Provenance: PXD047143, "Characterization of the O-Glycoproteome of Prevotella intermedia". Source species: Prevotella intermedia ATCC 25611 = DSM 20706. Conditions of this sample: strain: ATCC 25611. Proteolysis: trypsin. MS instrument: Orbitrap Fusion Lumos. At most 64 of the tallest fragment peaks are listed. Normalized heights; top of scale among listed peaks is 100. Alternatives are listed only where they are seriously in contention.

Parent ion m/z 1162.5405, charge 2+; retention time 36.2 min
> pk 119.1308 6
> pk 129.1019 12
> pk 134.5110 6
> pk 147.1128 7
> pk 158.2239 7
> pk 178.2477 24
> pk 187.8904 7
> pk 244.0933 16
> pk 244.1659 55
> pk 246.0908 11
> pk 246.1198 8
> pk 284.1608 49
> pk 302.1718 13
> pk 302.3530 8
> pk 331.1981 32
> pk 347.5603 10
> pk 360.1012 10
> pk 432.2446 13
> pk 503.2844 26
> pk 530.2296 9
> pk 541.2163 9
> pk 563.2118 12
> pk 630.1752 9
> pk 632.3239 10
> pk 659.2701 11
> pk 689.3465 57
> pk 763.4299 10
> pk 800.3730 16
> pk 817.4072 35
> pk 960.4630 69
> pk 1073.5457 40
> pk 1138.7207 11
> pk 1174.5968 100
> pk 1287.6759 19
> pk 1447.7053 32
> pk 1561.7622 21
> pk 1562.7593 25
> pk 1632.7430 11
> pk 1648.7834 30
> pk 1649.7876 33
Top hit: LSTMNESNC[Carbamidomethyl]ITLE[Methyl]QGEATSPK
Certainty: 90%
Other possibilities: none close
Mods: carbamidomethylation on C9 and methylation on E13
Calculated mass: 2323.0672 Da
Explained intensity: 83%
Backbone bonds with an ion: 16 of 20
Observed mass: 2323.066 Da
Peaks accounted for: {"129.10": "y(1)-H2O+", "147.11": "y(1)+", "244.09": "int NE", "244.17": "y(2)+", "246.09": "int MN", "284.16": "b(3)-H2O+", "302.17": "b(3)+", "331.20": "y(3)+", "432.24": "y(4)+", "503.28": "y(5)+", "530.23": "b(5)-NH3+", "632.32": "y(6)+", "659.27": "b(6)-NH3+", "689.35": "y(7)+", "800.37": "y(8)-NH3+", "817.41": "y(8)+", "960.46": "y(9)+", "1073.55": "y(10)+", "1174.60": "y(11)+", "1287.68": "y(12)+", "1447.71": "y(13)+", "1561.76": "y(14)+", "1562.76": "y(14)+ isotope", "1648.78": "y(15)+", "1649.79": "y(15)+ isotope"}